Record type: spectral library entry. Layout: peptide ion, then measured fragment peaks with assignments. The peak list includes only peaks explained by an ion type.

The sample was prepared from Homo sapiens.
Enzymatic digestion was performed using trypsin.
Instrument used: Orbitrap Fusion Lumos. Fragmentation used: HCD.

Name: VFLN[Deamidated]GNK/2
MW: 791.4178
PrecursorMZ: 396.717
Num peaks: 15
120.081 100 imm(F)
129.103 20 y1-H2O
130.087 3 y1-NH3
147.113 7 y1
219.150 42 a2
244.130 1 y2-NH3
247.144 13 b2
261.157 6 y2
287.099 4 internal N[Deamidated]GN
318.178 13 y3
415.194 3 y4-H2O
416.179 4 y4-NH3
433.205 27 y4
546.289 19 y5
693.357 8 y6
ID confidence: confident

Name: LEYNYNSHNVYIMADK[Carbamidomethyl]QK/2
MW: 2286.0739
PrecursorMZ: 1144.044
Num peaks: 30
110.072 17 imm(H)
129.103 29 y1-H2O
136.076 70 imm(Y)
215.139 42 a2
243.134 72 b2
250.119 20 internal YN-CO
257.160 23 y2-H2O
258.145 40 y2-NH3
275.171 27 y2
278.113 53 internal YN
406.198 19 b3
460.287 100 y3
520.242 21 b4
575.315 37 y4
646.352 45 y5
683.303 13 b5
777.393 68 y6
890.478 32 y7
993.445 13 a8
1021.440 13 b8
1053.539 52 y8
1135.489 32 b9
1152.604 19 y9
1234.542 22 b10
1266.655 25 y10
1397.620 20 b11
1403.721 13 y11
1490.741 17 y12
1510.698 20 b12
1604.794 15 y13
ID confidence: probable